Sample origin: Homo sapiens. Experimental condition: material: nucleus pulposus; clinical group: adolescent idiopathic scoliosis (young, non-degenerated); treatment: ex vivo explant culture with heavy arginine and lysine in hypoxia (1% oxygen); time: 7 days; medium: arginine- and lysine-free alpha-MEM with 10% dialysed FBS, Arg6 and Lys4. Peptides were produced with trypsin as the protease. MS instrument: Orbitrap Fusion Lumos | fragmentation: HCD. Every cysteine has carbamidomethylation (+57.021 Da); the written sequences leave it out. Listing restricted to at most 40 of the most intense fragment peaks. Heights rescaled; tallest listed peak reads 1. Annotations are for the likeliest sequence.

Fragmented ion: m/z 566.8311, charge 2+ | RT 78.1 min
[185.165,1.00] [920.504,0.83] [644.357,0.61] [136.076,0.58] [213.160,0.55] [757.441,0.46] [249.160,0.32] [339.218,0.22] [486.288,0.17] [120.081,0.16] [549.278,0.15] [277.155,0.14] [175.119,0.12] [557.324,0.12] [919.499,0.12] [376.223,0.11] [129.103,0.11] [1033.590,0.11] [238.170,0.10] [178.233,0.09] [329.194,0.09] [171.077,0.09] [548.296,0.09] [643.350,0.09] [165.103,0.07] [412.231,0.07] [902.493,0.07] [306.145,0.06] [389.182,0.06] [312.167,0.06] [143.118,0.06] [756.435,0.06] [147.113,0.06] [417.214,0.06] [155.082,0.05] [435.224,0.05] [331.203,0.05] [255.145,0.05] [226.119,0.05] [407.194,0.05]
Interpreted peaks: y2 +SK(+4.03) = 238.170 | y3 +T = 339.218 | y4 +F = 486.288 | y5 +A = 557.324 | y6 +S = 644.357 | y7 +L = 757.441 | y8 +Y = 920.504 | y9 +L = 1033.590 | b2 +VL = 213.160 | b3 +Y = 376.223 | y8-H2O = 902.493 | a2 = 185.165 | internal LY-CO = 249.160 | internal LY = 277.155 | internal SAF = 306.145 | internal SAFT = 407.194 | internal YLSA = 435.224 | immonium F = 120.081 | immonium Y = 136.076
Peptide call: VLYLSAFTSK(+4.03) (high, 99%)
Modifications: a SILAC label on K10
Chemical formula: C54H81[2H]4N11O15
Monoisotopic mass: 1131.6478 Da
Explained intensity: 78%
Bonds covered: 8 of 9
From protein: Thy-1 membrane glycoprotein (THY1, P04216)
Protein positions: 88-97
Measured neutral mass: 1131.648 Da
Order not fixed by the main ion series: S9-K10